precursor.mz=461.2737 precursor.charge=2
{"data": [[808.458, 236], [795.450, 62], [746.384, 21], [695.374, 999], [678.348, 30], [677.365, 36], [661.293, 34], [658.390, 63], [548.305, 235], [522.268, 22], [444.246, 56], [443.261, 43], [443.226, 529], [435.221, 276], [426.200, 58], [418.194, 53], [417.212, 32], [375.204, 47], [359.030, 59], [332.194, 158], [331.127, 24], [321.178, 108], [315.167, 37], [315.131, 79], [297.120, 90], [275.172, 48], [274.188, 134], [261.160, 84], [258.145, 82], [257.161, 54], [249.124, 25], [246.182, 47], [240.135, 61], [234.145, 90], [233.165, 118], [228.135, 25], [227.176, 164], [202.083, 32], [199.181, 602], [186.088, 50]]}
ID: LLFINSSK (prob. 99%)
PTMs: none
Formula: C43H72N10O12
Precursor mass error: -0.3 ppm
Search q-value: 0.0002
Protein: Nucleoporin NUP188 (NUP188, P52593)
Location: 876-883
Fragment matches: 199.181 (a2); 202.083 (internal NS); 227.176 (b2); 228.135 (internal IN); 233.165 (internal LF-CO); 234.145 (y2); 261.160 (internal LF); 315.167 (internal INS); 321.178 (y3); 375.204 (internal FIN); 417.212 (y4-H2O); 418.194 (y4-NH3); 435.221 (y4); 548.305 (y5); 677.365 (y6-H2O); 678.348 (y6-NH3); 695.374 (y6); 808.458 (y7)

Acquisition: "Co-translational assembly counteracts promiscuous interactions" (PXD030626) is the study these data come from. Species sampled: Saccharomyces cerevisiae. Experimental condition: material: affinity pull-down eluate. Protease used: trypsin. Measured on Orbitrap Fusion Lumos. Charge deconvolution was applied to those fragments whose charge was readable.